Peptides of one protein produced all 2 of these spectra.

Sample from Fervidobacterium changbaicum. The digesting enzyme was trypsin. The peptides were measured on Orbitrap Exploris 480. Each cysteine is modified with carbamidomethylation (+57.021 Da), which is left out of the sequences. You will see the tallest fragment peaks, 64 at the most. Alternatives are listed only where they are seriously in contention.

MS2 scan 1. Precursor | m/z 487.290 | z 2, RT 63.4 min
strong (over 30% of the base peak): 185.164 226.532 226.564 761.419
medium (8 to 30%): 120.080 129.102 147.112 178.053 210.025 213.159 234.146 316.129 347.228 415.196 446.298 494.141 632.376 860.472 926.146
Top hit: LVEWVISK (near certain)
Peak annotations: 129.102 = y(1)-H2O, 147.112 = y(1), 185.164 = a(2), 213.159 = b(2), 234.146 = y(2), 316.129 = internal EW, 347.228 = y(3), 415.196 = internal VEW, 446.298 = y(4), 632.376 = y(5), 761.419 = y(6)

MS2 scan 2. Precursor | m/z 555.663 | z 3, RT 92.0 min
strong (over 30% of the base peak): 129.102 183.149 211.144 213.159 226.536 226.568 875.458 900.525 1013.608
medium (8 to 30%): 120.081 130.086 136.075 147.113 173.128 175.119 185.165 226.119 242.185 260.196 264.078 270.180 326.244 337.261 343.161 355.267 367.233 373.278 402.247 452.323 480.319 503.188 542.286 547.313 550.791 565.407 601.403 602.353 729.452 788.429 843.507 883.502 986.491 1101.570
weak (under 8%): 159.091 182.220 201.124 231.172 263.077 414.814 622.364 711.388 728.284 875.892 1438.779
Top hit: LKLPLPQSWNDLLK (near certain)
Peak annotations: 129.102 = y(1)-H2O, 130.086 = y(1)-NH3, 147.113 = y(1), 159.091 = W immonium, 242.185 = b(2), 260.196 = y(2), 337.261 = b(3)-H2O, 343.161 = internal NDL, 355.267 = b(3), 373.278 = y(3), 452.323 = b(4), 503.188 = internal SWND, 542.286 = y(9)-NH3++, 550.791 = y(9)++, 565.407 = b(5), 602.353 = y(5), 788.429 = y(6), 875.458 = y(7), 986.491 = y(8)-NH3

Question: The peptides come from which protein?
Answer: ABC transporter substrate-binding protein (CBS1_08840, A0AAE5XCU7).

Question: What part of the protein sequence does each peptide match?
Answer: LKLPLPQSWNDLLK (135-148), LVEWVISK (263-270).

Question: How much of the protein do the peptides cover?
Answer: Coverage by residue: 22 of 329 (7%).